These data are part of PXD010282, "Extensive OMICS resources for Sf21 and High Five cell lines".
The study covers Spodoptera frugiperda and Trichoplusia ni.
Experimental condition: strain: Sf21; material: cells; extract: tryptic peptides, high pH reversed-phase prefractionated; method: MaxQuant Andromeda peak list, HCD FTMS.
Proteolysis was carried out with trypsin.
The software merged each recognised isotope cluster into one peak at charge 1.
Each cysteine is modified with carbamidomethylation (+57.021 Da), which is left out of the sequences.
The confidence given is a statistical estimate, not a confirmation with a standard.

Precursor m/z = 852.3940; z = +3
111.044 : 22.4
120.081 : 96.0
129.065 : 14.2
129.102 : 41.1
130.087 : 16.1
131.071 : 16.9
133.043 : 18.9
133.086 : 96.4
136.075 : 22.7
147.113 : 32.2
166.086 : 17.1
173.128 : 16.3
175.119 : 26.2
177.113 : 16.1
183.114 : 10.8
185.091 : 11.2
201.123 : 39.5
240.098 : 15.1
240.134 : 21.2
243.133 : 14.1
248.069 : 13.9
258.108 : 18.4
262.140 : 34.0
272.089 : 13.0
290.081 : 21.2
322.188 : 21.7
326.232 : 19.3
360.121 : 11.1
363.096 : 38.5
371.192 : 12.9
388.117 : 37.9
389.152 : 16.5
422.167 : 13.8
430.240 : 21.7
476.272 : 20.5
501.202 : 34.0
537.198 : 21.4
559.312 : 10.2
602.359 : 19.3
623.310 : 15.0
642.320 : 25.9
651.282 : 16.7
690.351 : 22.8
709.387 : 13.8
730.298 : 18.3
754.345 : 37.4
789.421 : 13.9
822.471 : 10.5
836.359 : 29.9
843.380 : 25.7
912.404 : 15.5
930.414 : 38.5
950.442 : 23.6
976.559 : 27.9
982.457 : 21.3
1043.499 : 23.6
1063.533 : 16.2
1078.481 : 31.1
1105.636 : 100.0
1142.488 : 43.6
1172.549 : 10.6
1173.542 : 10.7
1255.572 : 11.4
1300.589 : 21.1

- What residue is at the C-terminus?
  Lysine [K].

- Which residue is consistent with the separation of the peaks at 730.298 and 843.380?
  The step is 113.082; leucine or isoleucine (L/I) has residue mass 113.084 and matches it.

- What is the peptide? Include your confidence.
  KEDDNQLSLEQICEVMM(+15.99)TLDK
Certainty: fairly confident, 95%

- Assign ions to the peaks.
  147.113 y(1) | 262.140 y(2) | 476.272 y(4) | 623.310 y(5) | 754.345 y(6) | 982.457 y(8) | 1142.488 y(9) | 1255.572 y(10) | 730.298 b(6) | 843.380 b(7) | 930.414 b(8) | 1043.499 b(9) | 1172.549 b(10) | 1300.589 b(11) | 129.102 y(1)-H2O | 130.087 y(1)-NH3 | 559.312 y(5)-CH4SO | 690.351 y(6)-CH4SO | 789.421 y(7)-CH4SO | 240.134 b(2)-H2O | 912.404 b(8)-H2O | 371.192 internal LEQ | 133.043 immonium C(cam) | 1173.542 b(10) 13C

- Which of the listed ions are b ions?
  b6, b7, b8, b9, b10 and b11.

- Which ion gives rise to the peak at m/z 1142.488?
  Identity of m/z 1142.488: y(9) - the last 9 residues (CEVMMTLDK), charge 1+.

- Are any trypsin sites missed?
  Uncut after K1; total 1.